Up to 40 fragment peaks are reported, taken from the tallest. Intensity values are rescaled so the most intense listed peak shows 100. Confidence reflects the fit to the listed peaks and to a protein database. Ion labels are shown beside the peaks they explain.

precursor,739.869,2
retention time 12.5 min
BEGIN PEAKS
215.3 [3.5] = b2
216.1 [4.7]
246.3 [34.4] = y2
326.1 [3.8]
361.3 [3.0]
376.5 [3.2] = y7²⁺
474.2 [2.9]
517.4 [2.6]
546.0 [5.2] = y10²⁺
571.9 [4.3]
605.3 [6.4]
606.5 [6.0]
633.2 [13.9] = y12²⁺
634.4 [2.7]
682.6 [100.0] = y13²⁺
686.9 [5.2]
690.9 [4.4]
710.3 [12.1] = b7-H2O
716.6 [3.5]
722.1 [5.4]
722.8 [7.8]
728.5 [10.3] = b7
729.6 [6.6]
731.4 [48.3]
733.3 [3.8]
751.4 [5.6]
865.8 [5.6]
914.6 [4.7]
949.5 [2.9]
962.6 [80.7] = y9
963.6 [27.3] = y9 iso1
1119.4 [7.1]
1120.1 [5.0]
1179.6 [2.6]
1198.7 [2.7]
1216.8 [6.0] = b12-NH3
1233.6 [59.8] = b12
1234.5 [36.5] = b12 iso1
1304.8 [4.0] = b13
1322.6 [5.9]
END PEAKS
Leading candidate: DVSSKPNPHGVDAR (0.99)
Modifications: none
Formula: C61H99N21O22
Calculated monoisotopic mass: 1477.7274 Da
Bonds covered: 7 of 13
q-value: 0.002
Neutral mass: 1477.723 Da
Order not fixed by the main ion series: P6-N7, P8-D12

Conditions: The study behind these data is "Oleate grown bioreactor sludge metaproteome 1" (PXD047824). Shotgun metaproteomics and 16S rRNA gene sequencing were used to identify pathways and key microorganisms in anaerobic conversion of long-chain fatty acids by bioreactor sludge communities. Communities degrading saturated (stearate) and unsaturated (oleate) fatty acids were compared; this dataset holds gel fractions of the oleate-grown sludge. Proteins separated by SDS-PAGE (NuPAGE Bis-Tris), 12 gel fractions per sample, in-gel trypsin digestion; nanoLC (Ultimate 3000) coupled to LTQ-Orbitrap MS/MS. Recorded for this sample: organism: bioreactor sludge microbial community; material: anaerobic bioreactor sludge; treatment: oleate (C18:1); medium: oleate; extract: SDS-PAGE gel fraction, trypsin digest; method: nanoLC-MS/MS, LTQ-Orbitrap. For digestion, trypsin was used. Spectra were acquired by CID fragmentation. Fragments were measured at unit resolution, so match them within 0.5 m/z.